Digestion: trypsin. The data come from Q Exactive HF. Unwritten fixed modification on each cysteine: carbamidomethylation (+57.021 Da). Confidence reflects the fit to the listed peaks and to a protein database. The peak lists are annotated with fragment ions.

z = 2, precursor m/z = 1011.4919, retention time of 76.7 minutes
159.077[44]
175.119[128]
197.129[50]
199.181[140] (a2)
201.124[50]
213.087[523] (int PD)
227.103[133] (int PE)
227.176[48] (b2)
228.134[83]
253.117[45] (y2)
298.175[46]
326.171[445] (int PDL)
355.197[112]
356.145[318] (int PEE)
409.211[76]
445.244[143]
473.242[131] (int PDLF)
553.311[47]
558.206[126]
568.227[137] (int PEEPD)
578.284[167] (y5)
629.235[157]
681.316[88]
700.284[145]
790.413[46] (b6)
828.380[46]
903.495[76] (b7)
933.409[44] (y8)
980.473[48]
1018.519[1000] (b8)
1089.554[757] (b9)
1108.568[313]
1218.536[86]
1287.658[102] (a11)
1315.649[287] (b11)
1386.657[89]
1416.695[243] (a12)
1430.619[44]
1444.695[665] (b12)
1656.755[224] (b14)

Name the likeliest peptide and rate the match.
{"IIEYRDLDAPEEPDLFS": "99%"}

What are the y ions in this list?
y2, y5 and y8.

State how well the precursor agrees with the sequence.
The computed m/z is 1011.4888; the error is therefore +3.1 ppm.

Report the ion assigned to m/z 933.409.
m/z 933.409 is identified as y8, representing the last 8 residues (PEEPDLFS), charge 1+.